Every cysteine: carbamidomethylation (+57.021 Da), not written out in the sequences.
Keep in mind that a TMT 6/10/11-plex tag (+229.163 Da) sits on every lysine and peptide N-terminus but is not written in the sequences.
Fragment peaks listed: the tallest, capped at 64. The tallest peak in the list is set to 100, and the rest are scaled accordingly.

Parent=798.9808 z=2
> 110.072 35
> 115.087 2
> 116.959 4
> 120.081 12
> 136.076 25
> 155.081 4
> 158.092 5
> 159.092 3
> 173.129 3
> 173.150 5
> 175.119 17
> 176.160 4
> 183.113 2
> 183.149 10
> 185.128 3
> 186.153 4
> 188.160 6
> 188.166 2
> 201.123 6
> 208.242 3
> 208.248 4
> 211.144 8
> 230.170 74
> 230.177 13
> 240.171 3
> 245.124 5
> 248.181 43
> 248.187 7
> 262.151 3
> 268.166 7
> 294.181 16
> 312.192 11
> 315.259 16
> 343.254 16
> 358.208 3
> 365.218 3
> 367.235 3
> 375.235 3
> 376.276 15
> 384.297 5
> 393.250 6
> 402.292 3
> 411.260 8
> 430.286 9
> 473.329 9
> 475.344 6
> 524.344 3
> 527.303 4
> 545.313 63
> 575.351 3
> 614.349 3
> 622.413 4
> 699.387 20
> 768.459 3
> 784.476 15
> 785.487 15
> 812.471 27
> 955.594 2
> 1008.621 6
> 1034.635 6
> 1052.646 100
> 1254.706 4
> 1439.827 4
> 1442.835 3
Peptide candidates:
1. LSDPGIPITVLSR [99%]
Formula: C69[13C]4H126N17[15N]O21; Theoretical neutral mass: 1595.9449 Da; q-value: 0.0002; Protein match: Tyrosine-protein kinase JAK1 (JAK1, P23458); Residues the ladder does not order: P7-I8, T9-V10
Labelled peaks: y1 at 175.119, y2 at 262.151, y3 at 375.235, y5 at 575.351, y7 at 785.487, y7^2 at 393.250, y9 at 955.594, y10 at 1052.646, y12 at 1254.706, b1 at 343.254, b2 at 430.286, b3 at 545.313, b5 at 699.387, b6 at 812.471, y1-NH3 at 158.092, y2-NH3 at 245.124, y3-NH3 at 358.208, y7-NH3 at 768.459, y10-H2O at 1034.635, b3-H2O at 527.303, a1 at 315.259, a2 at 402.292, a6 at 784.476, int PG at 155.081, int TV-CO at 173.129, int TV-H2O at 183.113, int IP-CO at 183.149, int TV at 201.123, int IP at 211.144, int PGI at 268.166, int PIT-H2O at 294.181, int PIT at 312.192, int PGIP at 365.218, int PITV at 411.260, int PITVL at 524.344, tag ion at 230.170

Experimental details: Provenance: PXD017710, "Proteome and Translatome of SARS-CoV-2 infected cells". The sample analysed here came from Homo sapiens. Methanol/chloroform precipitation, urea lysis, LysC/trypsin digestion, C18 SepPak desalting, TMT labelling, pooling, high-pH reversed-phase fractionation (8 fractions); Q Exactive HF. The protease used was trypsin. Peptides were fragmented with HCD and the spectra were recorded on Q Exactive HF.